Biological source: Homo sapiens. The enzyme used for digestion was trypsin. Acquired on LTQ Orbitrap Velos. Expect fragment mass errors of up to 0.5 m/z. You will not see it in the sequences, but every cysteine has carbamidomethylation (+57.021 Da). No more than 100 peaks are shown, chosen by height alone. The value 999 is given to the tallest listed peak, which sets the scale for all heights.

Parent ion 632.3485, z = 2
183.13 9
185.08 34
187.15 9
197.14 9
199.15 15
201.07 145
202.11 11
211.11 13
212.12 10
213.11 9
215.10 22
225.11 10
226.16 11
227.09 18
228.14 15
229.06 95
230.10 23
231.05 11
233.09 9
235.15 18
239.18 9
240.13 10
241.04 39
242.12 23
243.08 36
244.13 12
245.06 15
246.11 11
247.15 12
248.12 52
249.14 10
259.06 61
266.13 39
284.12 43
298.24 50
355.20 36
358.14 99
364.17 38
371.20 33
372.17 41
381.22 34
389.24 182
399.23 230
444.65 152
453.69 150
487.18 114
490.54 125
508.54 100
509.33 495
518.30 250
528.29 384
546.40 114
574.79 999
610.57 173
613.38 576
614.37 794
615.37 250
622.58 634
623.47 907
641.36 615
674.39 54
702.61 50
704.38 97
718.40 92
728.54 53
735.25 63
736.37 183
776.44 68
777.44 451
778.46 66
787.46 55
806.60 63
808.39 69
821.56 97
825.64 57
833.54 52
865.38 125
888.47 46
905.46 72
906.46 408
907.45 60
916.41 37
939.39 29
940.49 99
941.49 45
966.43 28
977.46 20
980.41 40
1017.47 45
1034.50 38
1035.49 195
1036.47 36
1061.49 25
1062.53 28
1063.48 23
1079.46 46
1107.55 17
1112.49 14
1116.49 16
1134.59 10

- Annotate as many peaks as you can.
  - y1 +R(+10.01), 185.08
- y2 +L, 298.24
- y3 +T, 399.23
- y4 +E, 528.29
- y5 +L, 641.36
- y6 +K(+8.01), 777.44
- y6(2+), 389.24
- y7 +E, 906.46
- y7(2+), 453.69
- y8 +E, 1035.49
- y8(2+), 518.30
- y9(2+) +L, 574.79
- b2 +DL, 229.06
- b3 +E, 358.14
- b4 +E, 487.18
- b6 +K(+8.01)L, 736.37
- b7 +E, 865.38
- b8 +T, 966.43
- b9 +L, 1079.46
- y3-18, 381.22
- y7-18, 888.47
- y8-18, 1017.47
- y8-18(2+), 509.33
- b6-18, 718.40
- b9-18, 1061.49
- b9-17, 1062.53
- a2, 201.07
- prec-18(2+), 623.47
- y6 iso1, 778.46
- y7 iso1, 907.45
- y8 iso1, 1036.47
- b9-17 iso1, 1063.48

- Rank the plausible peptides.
  DLEEK(+8.01)LETLR(+10.01) (confidence 99%)

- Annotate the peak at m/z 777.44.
  m/z 777.44: y6, the last 6 residues (KLETLR), charge 1+.

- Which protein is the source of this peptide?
  Dynactin subunit 1 (DCTN1, Q14203), residues 226 to 235.